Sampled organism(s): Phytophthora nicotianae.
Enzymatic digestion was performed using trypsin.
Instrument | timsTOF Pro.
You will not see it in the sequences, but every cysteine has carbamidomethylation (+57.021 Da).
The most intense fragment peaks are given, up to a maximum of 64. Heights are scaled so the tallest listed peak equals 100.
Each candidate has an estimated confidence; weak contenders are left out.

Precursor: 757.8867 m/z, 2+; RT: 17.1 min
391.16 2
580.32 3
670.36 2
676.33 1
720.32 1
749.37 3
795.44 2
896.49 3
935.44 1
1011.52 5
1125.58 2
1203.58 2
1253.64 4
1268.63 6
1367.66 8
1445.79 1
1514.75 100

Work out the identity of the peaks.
{"y_5": 580.32, "y_7 +SK": 795.44, "y_8 +T": 896.49, "y_9 +D": 1011.52, "y_11 +EL": 1253.64, "y_12 +N": 1367.66, "b_3 +FNE": 391.16, "b_6 +LDT": 720.32, "b_8 +SK": 935.44, "b_11 +PVH": 1268.63, "precursor-NH3++": 749.37, "precursor": 1514.75}

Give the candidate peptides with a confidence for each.
FNELDTSKPVHVE (confidence 0.99)

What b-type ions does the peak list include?
b3, b6, b8 and b11.

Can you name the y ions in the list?
y5, y7, y8, y9, y11 and y12.

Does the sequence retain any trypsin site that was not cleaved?
No.